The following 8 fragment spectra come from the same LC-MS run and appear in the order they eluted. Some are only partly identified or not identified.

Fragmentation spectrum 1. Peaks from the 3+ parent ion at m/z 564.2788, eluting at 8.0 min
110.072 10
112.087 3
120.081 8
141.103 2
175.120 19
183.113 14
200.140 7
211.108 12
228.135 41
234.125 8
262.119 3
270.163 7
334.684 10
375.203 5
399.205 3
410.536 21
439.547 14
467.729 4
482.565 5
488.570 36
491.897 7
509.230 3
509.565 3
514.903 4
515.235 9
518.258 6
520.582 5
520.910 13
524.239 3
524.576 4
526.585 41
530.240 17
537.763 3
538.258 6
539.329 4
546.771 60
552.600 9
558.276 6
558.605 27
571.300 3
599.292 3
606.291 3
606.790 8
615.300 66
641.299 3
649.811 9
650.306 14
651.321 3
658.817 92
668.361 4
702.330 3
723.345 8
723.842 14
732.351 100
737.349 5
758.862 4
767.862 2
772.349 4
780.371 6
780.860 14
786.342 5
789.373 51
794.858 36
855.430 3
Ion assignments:
* 110.072 = H immonium
* 112.087 = R-NH3 immonium
* 120.081 = F immonium
* 175.120 = y(1)
* 200.140 = a(2)
* 211.108 = b(2)-NH3
* 228.135 = b(2)
* 234.125 = internal-NF-CO
* 262.119 = internal-NF
* 270.163 = y(4)²⁺
* 334.684 = y(5)²⁺
* 375.203 = b(3)
* 399.205 = y(6)²⁺
* 439.547 = y(11)³⁺
* 488.570 = y(12)³⁺
* 518.258 = y(8)²⁺
* 526.585 = y(13)³⁺
* 537.763 = y(9)-H2O²⁺
* 538.258 = y(9)-NH3²⁺
* 546.771 = y(9)²⁺
* 558.276 = precursor-H2O³⁺
* 558.605 = precursor-NH3³⁺
* 571.300 = a(5)
* 599.292 = b(5)
* 606.291 = y(10)-H2O²⁺
* 606.790 = y(10)-NH3²⁺
* 615.300 = y(10)²⁺
* 649.811 = y(11)-H2O²⁺
* 650.306 = y(11)-NH3²⁺
* 658.817 = y(11)²⁺
* 668.361 = y(5)
* 723.345 = y(12)-H2O²⁺
* 723.842 = y(12)-NH3²⁺
* 732.351 = y(12)²⁺
* 758.862 = b(13)²⁺
* 780.371 = y(6)-NH3
* 780.860 = y(13)-NH3²⁺
* 789.373 = y(13)²⁺
Call: LNFSHGTHEEHARR
Assignment confidence: very strong
Monoisotopic mass: 1689.8084 Da; Matched intensity: 79%; Precursor neutral mass: 1689.815 Da

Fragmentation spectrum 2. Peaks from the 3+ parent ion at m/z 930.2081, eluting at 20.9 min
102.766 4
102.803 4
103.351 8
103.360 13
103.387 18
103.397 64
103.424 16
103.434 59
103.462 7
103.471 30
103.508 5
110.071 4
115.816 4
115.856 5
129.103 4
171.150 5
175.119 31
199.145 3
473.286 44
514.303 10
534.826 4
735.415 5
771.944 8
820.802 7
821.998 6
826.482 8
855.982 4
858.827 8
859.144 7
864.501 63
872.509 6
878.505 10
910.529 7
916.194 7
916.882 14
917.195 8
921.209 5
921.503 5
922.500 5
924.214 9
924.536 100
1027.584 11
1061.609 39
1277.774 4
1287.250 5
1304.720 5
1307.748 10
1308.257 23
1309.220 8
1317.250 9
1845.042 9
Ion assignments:
* 171.150 = a(2)
* 175.119 = y(1)
* 199.145 = b(2)
* 473.286 = y(7)²⁺
* 514.303 = y(4)
* 771.944 = y(13)²⁺
* 855.982 = y(15)-NH3²⁺
* 864.501 = y(15)²⁺
* 924.536 = precursor-NH3³⁺
* 1061.609 = b(10)
* 1307.748 = b(24)²⁺
* 1308.257 = b(24)²⁺ 13C
Call: VVNPLGRPLDGKGPIKSDKFRPIER
Assignment confidence: strong
Monoisotopic mass: 2787.5872 Da; Matched intensity: 45%; Precursor neutral mass: 2787.602 Da

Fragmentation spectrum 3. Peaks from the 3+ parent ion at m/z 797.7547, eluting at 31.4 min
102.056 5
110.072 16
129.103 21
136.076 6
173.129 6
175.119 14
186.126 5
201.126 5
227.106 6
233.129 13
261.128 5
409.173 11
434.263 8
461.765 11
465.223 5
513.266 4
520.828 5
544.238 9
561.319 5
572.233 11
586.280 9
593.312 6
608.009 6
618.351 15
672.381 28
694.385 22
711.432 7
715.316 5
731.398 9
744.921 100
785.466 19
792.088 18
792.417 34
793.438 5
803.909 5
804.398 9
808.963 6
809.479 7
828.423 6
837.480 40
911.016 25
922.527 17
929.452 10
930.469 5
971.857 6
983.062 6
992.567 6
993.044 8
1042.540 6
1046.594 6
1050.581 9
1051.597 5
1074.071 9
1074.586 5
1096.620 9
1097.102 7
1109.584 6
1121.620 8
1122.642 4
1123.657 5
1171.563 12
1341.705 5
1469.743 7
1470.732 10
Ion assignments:
* 102.056 = E immonium
* 110.072 = H immonium
* 175.119 = y(1)
* 461.765 = y(8)²⁺
* 465.223 = b(8)²⁺
* 561.319 = y(10)²⁺
* 586.280 = b(10)²⁺
* 672.381 = y(6)
* 785.466 = y(7)
* 792.088 = precursor-NH3³⁺
* 792.417 = precursor-NH3³⁺ 13C
* 803.909 = b(14)²⁺
* 922.527 = y(8)
* 1050.581 = y(9)
* 1121.620 = y(10)
* 1171.563 = b(10)
* 1469.743 = b(13)
Call: REGQEDLTLEVAQHLGNNIVR
Assignment confidence: strong
Monoisotopic mass: 2390.2302 Da; Matched intensity: 31%; Precursor neutral mass: 2390.242 Da

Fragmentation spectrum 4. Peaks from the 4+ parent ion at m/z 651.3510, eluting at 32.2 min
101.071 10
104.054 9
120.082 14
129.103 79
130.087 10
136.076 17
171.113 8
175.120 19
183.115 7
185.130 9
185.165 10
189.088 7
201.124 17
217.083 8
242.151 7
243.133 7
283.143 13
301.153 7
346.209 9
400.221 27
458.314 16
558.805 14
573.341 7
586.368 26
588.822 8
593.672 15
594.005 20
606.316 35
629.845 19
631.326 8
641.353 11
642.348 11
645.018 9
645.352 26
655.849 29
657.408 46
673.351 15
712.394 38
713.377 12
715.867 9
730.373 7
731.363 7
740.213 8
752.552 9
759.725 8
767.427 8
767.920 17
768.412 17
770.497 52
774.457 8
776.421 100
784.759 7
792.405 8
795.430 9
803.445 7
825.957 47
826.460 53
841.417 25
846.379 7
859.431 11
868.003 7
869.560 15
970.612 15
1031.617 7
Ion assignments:
* 101.071 = Q immonium
* 175.120 = y(1)
* 201.124 = a(2)
* 458.314 = y(4)
* 586.368 = y(5)
* 657.408 = y(6)
* 768.412 = y(23)³⁺
* 770.497 = y(7)
* 841.417 = b(8)-H2O
* 859.431 = b(8)
* 869.560 = y(8)
* 970.612 = y(9)
Call: EVATKTNDVAGDGTTTATVLAQAIVR
Assignment confidence: strong
Monoisotopic mass: 2601.3610 Da; Matched intensity: 24%; Precursor neutral mass: 2601.375 Da

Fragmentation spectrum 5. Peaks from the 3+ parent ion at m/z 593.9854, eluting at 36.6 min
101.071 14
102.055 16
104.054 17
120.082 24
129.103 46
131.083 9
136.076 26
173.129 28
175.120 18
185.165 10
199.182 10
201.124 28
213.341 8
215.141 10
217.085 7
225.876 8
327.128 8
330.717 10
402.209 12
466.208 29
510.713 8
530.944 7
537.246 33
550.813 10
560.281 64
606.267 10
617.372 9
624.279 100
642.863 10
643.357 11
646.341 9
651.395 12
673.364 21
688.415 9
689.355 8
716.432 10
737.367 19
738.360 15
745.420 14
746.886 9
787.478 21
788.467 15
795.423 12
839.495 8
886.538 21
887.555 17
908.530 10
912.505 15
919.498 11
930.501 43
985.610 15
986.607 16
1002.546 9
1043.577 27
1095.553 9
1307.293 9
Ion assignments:
* 102.055 = E immonium
* 104.054 = M immonium
* 175.120 = y(1)
* 402.209 = y(4)-CH4SO
* 466.208 = y(4)
* 537.246 = y(5)
* 560.281 = y(6)-CH4SO
* 606.267 = y(6)-H2O
* 624.279 = y(6)
* 673.364 = y(7)-CH4SO
* 737.367 = y(7)
* 930.501 = b(8)
* 1043.577 = b(9)
Call: IKVMEISELLSASM[Oxidation]GR
Assignment confidence: strong
Monoisotopic mass: 1778.9270 Da; Matched intensity: 41%; Precursor neutral mass: 1778.934 Da

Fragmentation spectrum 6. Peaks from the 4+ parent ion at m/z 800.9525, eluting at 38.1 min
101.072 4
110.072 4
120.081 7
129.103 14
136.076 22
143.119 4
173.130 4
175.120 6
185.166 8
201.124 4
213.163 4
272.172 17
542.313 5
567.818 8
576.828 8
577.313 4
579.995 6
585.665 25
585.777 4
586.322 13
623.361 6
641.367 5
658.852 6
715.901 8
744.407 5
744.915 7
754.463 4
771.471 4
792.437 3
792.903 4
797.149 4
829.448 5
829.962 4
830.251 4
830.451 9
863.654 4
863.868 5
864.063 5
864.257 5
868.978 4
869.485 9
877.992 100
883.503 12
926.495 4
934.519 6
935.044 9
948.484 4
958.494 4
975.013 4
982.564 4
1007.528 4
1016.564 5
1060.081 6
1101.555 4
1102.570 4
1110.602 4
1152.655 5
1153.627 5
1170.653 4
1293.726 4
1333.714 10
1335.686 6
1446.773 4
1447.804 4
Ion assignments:
* 101.072 = Q immonium
* 110.072 = H immonium
* 136.076 = Y immonium
* 173.130 = internal-VT-CO
* 175.120 = y(1)
* 201.124 = internal-VT
* 542.313 = b(10)²⁺
* 576.828 = b(11)-H2O²⁺
* 577.313 = b(11)-NH3²⁺
* 585.665 = y(16)³⁺
* 623.361 = y(17)³⁺
* 641.367 = b(6)
* 658.852 = b(12)-NH3²⁺
* 715.901 = y(12)²⁺
* 744.407 = y(13)²⁺
* 744.915 = y(13)²⁺ 13C
* 754.463 = b(7)
* 792.437 = b(15)-NH3²⁺
* 829.448 = y(15)²⁺
* 868.978 = y(16)-H2O²⁺
* 869.485 = y(16)-NH3²⁺
* 877.992 = y(16)²⁺
* 883.503 = b(8)
* 934.519 = y(17)²⁺
* 982.564 = b(9)
* 1007.528 = y(18)-NH3²⁺
* 1152.655 = b(11)-H2O
* 1153.627 = b(11)-NH3
* 1170.653 = b(11)
* 1293.726 = y(11)
* 1333.714 = b(12)
* 1446.773 = b(13)
Call: VRLTNGIEVTSYIPGIGHNLQEHSVVLVR
Assignment confidence: strong
Monoisotopic mass: 3199.7466 Da; Matched intensity: 62%; Precursor neutral mass: 3199.781 Da

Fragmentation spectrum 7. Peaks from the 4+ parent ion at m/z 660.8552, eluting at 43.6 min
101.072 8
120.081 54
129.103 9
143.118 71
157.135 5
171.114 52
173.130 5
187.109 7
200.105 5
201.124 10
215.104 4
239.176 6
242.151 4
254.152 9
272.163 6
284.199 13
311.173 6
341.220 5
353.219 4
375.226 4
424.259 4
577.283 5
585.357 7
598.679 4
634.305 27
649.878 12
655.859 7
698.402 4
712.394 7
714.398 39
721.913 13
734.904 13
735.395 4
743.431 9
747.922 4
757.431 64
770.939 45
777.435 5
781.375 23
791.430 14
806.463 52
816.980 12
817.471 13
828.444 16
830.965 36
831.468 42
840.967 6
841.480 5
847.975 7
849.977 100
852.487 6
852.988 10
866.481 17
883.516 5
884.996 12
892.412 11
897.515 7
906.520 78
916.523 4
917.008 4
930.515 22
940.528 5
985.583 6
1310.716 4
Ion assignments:
* 101.072 = Q immonium
* 120.081 = F immonium
* 129.103 = y(1)-H2O
* 375.226 = y(3)
* 577.283 = y(5)
* 634.305 = y(6)
* 721.913 = b(12)²⁺
* 757.431 = b(13)²⁺
* 781.375 = y(7)
* 830.965 = b(14)²⁺
* 831.468 = b(14)²⁺ 13C
* 866.481 = b(15)²⁺
* 892.412 = y(8)-NH3
* 930.515 = b(16)²⁺
Call: LRLDLAQYRELAAFAQFGSDLDK
Assignment confidence: strong
Monoisotopic mass: 2639.3708 Da; Matched intensity: 31%; Precursor neutral mass: 2639.392 Da

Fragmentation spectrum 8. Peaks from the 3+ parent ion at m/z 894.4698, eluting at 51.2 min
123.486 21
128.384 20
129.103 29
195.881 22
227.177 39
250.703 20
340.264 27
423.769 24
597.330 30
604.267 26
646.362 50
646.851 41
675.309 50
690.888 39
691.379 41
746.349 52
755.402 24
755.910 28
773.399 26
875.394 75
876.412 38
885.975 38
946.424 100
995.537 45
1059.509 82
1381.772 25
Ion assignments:
* 227.177 = b(2)
* 340.264 = b(3)
* 604.267 = y(5)
* 675.309 = y(6)
* 746.349 = y(7)
* 875.394 = y(8)
* 946.424 = y(9)
* 995.537 = b(11)
* 1059.509 = y(10)
Call: ILLAGEGGQGVQSVAEILAEAANEEGR
Assignment confidence: weak
Other possibilities: ILLAGEGGQGVQSVAEIIAEAANEEGR (weak)
I/L variants: identical fragment masses.
Precursor neutral mass: 2680.388 Da

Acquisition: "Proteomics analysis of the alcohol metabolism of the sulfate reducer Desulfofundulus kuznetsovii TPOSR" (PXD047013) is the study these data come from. Sample origin: Desulfofundulus sp. TPOSR. Cell pellets sonicated in Tris-HCl, reduced (DTT), denatured (urea), alkylated (acrylamide), protein aggregation capture on magnetic beads, trypsin digestion, C8 cleanup; nanoLC C18 50 min gradient, Orbitrap Exploris 480 MS/MS, label-free quantification. The sample: strain: TPOSR (DSM 110707); genome: GCF_011393055.1; material: cells; treatment: lactate (20 mM) as electron donor; time: mid-exponential phase. Proteins were cut into peptides with trypsin. The measurements used Orbitrap Exploris 480 as the mass spectrometer and HCD for fragmentation.